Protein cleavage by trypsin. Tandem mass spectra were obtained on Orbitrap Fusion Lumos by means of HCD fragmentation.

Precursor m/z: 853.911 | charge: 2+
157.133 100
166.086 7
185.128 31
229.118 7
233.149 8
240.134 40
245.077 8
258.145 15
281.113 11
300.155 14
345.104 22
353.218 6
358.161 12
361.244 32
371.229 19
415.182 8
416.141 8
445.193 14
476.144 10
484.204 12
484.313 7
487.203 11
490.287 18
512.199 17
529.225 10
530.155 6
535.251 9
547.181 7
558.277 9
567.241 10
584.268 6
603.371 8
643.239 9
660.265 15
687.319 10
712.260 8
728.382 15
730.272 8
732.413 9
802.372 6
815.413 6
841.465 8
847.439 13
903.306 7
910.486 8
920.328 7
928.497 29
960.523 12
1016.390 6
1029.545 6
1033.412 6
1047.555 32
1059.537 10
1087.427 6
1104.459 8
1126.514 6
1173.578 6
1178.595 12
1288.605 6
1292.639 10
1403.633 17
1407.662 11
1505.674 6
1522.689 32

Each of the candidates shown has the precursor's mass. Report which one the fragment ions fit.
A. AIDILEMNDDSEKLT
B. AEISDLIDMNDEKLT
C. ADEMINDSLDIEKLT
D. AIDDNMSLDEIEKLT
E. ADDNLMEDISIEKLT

Answer: D
Matches among the b and y ions: 7 for A, 3 for B, 5 for C, 18 for D and 10 for E.

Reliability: almost certain
Labelled peaks: y2 (233.15), y3 (361.24), y4 (490.29), y5 (603.37), y6 (732.41), y7 (847.44), y8 (960.52), y9 (1047.56), y10 (1178.60), y11 (1292.64), y12 (1407.66), y13 (1522.69), b2 (185.13), b3 (300.16), b4 (415.18), b5 (529.23), b6 (660.27), b10 (1104.46), y9-H2O (1029.55), y13-NH3 (1505.67), b5-NH3 (512.20), b6-NH3 (643.24), b7-NH3 (730.27), b10-NH3 (1087.43), a2 (157.13), internal ID (229.12), internal EK-H2O (240.13), internal DE (245.08), internal EK (258.15), internal DDN (345.10), internal IEK-H2O (353.22), internal LDE (358.16), internal IEK (371.23), internal SLDE (445.19), internal DDNM (476.14), internal IEKL (484.31), internal DEIE (487.20)